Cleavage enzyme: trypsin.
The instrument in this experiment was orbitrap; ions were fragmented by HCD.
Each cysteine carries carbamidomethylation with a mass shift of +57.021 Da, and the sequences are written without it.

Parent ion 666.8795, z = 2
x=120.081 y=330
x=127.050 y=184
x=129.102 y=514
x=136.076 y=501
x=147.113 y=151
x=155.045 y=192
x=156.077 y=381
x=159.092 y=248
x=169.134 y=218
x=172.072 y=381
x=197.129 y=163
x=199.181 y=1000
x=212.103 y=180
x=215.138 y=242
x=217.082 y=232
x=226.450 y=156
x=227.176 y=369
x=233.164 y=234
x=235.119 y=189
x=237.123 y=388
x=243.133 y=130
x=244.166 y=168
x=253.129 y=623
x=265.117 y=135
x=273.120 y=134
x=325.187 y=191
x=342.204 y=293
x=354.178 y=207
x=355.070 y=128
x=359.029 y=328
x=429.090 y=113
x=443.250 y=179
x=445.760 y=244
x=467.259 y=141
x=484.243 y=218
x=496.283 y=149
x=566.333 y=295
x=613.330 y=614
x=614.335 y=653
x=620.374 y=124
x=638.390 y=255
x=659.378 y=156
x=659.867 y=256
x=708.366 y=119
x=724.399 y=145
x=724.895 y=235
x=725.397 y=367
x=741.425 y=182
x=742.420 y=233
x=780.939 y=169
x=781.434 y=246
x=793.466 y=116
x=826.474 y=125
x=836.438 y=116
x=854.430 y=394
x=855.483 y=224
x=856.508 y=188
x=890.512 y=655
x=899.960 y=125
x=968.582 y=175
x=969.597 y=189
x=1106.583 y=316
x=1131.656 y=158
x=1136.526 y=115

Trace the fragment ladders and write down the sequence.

For precursor m/z 666.8795 and charge 2+: neutral mass 1331.744 Da.

y series | from C-terminus | start H2O + H+ (19.018):
y1 156.077: +137.059 = H
y2 253.129: +97.052 = P
y3 354.178: +101.049 = T
y4 467.259: +113.081 = L/I
y5 566.333: +99.074 = V
y7 793.466: +227.133 = perhaps A + R, or L/I + N, or Q + V (order unknown)
y8 890.512: +97.046 = P
y10 1106.583: +216.071 = perhaps D + T, or E + S (order unknown)
How far from the last y ion to MH+? 226.17 = a mass that would fit L/I + L/I

Series: b; read from: N-terminus; start: a proton (1.007):
b2 227.176: +226.169 = a mass that would fit L/I + L/I
b3 342.204: +115.028 = D
b4 443.250: +101.046 = T

Sequence with mass gaps: [226.169 Da]DTP[227.133 Da]VLTPH. L = Leu or Ile.

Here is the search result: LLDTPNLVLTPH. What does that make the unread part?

226.169 = LL (calculated 226.168)
227.133 = NL (calculated 227.127)
Total: 1331.745 Da calculated, 1331.744 Da from the precursor.

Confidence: firm, 99%
Peak annotations: 156.077 y1; 199.181 a2; 227.176 b2; 235.119 y2-H2O; 253.129 y2; 325.187 int PNL; 342.204 b3; 354.178 y3; 443.250 b4; 445.760 y8 2+; 467.259 y4; 496.283 y9 2+; 566.333 y5; 638.390 int PNLVLT; 793.466 y7; 890.512 y8; 1106.583 y10